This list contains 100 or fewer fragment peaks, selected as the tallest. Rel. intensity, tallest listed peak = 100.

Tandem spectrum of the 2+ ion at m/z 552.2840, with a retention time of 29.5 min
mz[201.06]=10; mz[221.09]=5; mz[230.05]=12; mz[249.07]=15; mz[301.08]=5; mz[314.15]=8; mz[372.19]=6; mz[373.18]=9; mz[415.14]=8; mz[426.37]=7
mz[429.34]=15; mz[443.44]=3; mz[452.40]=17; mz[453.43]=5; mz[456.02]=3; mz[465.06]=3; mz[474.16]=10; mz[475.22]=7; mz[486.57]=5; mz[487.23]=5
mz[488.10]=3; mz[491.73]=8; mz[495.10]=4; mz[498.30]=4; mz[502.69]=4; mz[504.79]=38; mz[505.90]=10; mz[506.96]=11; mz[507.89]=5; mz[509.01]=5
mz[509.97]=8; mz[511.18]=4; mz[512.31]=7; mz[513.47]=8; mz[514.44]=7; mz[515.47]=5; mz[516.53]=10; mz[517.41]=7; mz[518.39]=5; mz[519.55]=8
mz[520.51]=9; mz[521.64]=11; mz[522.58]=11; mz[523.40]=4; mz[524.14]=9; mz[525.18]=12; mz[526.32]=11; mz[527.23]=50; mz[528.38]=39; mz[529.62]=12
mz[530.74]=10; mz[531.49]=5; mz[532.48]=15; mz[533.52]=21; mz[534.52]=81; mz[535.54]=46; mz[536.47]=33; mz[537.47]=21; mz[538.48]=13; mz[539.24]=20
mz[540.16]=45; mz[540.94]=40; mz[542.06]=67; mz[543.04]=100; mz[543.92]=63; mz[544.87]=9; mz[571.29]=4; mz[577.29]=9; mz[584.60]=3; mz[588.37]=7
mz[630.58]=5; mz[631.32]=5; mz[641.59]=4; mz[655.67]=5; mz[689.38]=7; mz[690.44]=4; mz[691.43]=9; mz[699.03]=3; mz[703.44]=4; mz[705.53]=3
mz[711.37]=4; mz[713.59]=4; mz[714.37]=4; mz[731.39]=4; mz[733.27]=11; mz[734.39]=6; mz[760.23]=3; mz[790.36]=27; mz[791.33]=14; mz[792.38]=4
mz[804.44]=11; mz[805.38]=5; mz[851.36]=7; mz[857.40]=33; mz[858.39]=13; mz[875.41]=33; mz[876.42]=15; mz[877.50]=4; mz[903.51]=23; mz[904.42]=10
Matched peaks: 201.06 (b2), 314.15 (b3), 373.18 (y3), 415.14 (b4), 452.40 (y8(2+)), 474.16 (y4), 498.30 (b5-H2O), 543.04 (precursor-H2O(2+)), 571.29 (y5-NH3), 588.37 (y5), 689.38 (y6), 690.44 (y6 13C), 731.39 (b7), 790.36 (y7), 791.33 (y7 13C), 903.51 (y8), 904.42 (y8 13C)
Likeliest peptide: AEITTNTPEK
Reliability: high
Modified residues: none | Molecular formula: C46H78N12O19 | Mass error: +2.6 ppm | Matched intensity: 19% | Protein: Large ribosomal subunit protein uL2 (rplB, Q8E7T5) | Location: 22-31 | Organism: Streptococcus agalactiae | Neutral mass: 1102.553 Da | Specificity: one end was not made by the enzyme

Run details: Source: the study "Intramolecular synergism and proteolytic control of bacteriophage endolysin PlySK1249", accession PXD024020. Species listed for the study: Streptococcus agalactiae FSL S3-026 and Streptococcus dysgalactiae subsp. equisimilis SK1249. The proteins had been digested by trypsin. Fragment tolerance: 0.5 m/z.